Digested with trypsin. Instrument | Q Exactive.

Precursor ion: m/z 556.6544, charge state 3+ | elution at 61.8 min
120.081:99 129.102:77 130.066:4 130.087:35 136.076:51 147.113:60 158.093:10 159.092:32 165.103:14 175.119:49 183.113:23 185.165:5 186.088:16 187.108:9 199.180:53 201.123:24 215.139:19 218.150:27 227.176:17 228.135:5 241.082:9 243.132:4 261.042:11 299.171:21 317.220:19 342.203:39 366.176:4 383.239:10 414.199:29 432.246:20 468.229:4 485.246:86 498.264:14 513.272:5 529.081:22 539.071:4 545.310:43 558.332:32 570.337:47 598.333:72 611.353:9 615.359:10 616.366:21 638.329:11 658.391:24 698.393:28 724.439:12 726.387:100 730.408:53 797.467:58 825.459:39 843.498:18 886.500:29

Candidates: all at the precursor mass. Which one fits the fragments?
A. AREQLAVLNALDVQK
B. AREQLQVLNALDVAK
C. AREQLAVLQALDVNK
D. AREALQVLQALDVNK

B. Matching b and y ions: 4 for A, 12 for B, 4 for C and 1 for D.

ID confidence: 99%
Peak annotations: 147.113 y1, 218.150 y2, 317.220 y3, 432.246 y4, 616.366 y6, 730.408 y7, 843.498 y8, 485.246 b4, 243.132 b4++, 598.333 b5, 726.387 b6, 825.459 b7, 129.102 y1-H2O, 130.087 y1-NH3, 201.123 y2-NH3, 468.229 b4-NH3, 570.337 a5, 698.393 a6, 797.467 a7, 299.171 internal LNA, 414.199 internal NALD